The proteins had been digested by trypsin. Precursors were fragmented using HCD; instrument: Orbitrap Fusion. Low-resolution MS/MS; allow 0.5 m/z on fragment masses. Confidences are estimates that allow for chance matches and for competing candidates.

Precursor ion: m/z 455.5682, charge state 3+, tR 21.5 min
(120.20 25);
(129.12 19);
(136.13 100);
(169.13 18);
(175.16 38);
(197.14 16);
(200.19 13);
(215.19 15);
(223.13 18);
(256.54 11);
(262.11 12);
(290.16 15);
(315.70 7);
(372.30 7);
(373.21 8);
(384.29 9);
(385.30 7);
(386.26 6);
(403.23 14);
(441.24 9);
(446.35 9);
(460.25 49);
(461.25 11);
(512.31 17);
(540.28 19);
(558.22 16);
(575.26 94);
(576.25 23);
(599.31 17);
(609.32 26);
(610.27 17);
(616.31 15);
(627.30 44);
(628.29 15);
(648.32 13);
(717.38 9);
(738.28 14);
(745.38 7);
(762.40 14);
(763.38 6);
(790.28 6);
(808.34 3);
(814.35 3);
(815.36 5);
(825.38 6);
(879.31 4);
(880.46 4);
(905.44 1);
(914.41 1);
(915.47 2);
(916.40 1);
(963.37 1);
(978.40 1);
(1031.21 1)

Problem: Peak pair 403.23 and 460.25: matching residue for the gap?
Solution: The difference is 57.02, which corresponds to glycine (G), residue mass 57.02.

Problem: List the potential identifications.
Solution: NLRGVSYDGLDR
Confidence: 0.99

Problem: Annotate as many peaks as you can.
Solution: imm Y (136.13), y1 (175.16), a2 (200.19), y2 (290.16), b3 (384.29), y3 (403.23), b4 (441.24), y4 (460.25), y4 isotope (461.25), a5 (512.31), b5 (540.28), y5-17 (558.22), y5 (575.26), y5 isotope (576.25), b6-18 (609.32), b6 (627.30), b6 isotope (628.29), y6 (738.28), b7 (790.28), y7-17 (808.34), y7 (825.38), b8 (905.44)

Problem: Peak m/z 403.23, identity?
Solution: The peak at m/z 403.23 is assigned to y3, which represents the last 3 residues (LDR), charge 1+.